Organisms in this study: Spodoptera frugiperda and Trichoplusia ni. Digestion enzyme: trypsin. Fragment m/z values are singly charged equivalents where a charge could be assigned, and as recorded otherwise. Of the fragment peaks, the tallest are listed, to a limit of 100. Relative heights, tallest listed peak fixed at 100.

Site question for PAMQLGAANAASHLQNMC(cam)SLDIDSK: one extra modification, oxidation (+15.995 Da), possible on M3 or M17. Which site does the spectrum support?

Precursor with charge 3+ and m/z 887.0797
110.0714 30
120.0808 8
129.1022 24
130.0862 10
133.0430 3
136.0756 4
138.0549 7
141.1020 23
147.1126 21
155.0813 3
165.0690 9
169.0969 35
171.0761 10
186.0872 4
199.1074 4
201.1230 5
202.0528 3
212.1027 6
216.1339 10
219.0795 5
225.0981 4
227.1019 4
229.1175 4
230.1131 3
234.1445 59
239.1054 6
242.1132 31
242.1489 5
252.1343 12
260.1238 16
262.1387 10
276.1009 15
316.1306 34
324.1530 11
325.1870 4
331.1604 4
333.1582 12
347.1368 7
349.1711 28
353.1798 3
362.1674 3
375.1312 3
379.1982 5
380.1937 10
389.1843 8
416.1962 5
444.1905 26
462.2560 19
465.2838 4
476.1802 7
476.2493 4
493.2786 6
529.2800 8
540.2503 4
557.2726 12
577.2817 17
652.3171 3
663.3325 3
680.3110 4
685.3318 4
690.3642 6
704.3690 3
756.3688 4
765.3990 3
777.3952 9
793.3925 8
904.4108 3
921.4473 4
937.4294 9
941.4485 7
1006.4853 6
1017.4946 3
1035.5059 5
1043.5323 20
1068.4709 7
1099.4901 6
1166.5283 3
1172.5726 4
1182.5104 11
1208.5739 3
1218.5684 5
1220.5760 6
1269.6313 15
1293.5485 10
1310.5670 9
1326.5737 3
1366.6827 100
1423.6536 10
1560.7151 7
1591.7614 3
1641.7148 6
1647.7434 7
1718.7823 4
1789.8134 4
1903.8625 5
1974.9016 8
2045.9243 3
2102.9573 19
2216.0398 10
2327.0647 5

The site of modification is M3; the peptide is PAM(ox)QLGAANAASHLQNMC(cam)SLDIDSK. The observation of b3+ at 316.1306, b4+ at 444.1905 and y20+ at 2102.9573 is consistent with M3 and inconsistent with M17.

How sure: confident
Ion assignments: 110.0714 [imm. H], 129.1022 [y1-H2O+], 130.0862 [y1-NH3+], 133.0430 [imm. C(cam)], 141.1020 [a2+], 147.1126 [y1+], 169.0969 [b2+], 186.0872 [internal AN], 201.1230 [internal SL], 212.1027 [internal AAS-H2O], 216.1339 [y2-H2O+], 219.0795 [internal AM(ox)], 225.0981 [internal SH], 229.1175 [internal LD], 230.1131 [internal AAS], 234.1445 [y2+], 242.1489 [internal QL], 252.1343 [b3-CH4SO+], 276.1009 [internal M(ox)Q], 316.1306 [b3+], 331.1604 [y3-H2O+], 347.1368 [internal AM(ox)Q], 349.1711 [y3+], 380.1937 [y7-H2O++], 389.1843 [internal M(ox)QL], 416.1962 [a4+], 444.1905 [b4+], 462.2560 [y4+], 476.1802 [internal C(cam)SLD], 493.2786 [b5-CH4SO+], 529.2800 [a5+], 540.2503 [b5-NH3+], 557.2726 [b5+], 577.2817 [y5+], 685.3318 [b7+], 690.3642 [y6+], 756.3688 [b8+], 777.3952 [y7+], 937.4294 [y8+], 941.4485 [b10+], 1068.4709 [y9+], 1099.4901 [b21++], 1172.5726 [b13-CH4SO+], 1182.5104 [y10+], 1218.5684 [b13-H2O+], 1293.5485 [y11-NH3+], 1310.5670 [y11+], 1423.6536 [y12+], 1560.7151 [y13+], 1591.7614 [b16+], 1647.7434 [y14+], 1718.7823 [y15+], 1789.8134 [y16+], 1903.8625 [y17+], 1974.9016 [y18+], 2045.9243 [y19+], 2102.9573 [y20+], 2216.0398 [y21+], 2327.0647 [y22-NH3+]